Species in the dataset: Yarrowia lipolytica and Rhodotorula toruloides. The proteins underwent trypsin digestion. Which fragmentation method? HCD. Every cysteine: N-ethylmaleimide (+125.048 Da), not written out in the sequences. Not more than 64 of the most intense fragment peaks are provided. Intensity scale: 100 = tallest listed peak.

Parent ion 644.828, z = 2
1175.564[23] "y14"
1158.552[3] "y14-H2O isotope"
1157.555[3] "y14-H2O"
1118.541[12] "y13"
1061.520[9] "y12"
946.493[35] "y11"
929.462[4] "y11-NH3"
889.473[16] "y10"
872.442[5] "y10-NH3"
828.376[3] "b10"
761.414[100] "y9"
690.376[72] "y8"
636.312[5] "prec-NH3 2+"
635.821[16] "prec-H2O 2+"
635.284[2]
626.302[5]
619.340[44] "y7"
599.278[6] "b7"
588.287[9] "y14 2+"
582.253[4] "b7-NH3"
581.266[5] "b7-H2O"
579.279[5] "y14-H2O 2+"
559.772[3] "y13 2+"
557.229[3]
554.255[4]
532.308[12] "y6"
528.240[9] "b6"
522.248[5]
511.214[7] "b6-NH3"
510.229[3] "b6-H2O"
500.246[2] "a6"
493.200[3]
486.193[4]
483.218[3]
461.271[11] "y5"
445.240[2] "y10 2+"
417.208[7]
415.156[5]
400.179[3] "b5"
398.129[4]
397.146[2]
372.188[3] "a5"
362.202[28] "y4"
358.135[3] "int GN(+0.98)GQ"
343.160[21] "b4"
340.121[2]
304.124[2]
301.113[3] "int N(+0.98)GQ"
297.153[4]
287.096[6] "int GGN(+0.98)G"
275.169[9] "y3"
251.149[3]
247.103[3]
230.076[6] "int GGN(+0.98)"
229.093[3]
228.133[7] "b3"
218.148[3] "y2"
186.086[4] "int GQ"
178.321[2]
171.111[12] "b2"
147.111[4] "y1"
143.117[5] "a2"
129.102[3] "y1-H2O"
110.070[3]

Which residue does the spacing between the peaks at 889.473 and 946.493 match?
Between the peaks lies a gap of 57.020, matching glycine (G), for which the residue mass is 57.021.

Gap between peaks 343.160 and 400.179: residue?
The gap is 57.019, which matches glycine (G), residue mass 57.021.

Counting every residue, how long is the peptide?
15 residues long.

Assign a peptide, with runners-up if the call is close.
LGGN(+0.98)GQAASAVSGAK (almost certain, 99%)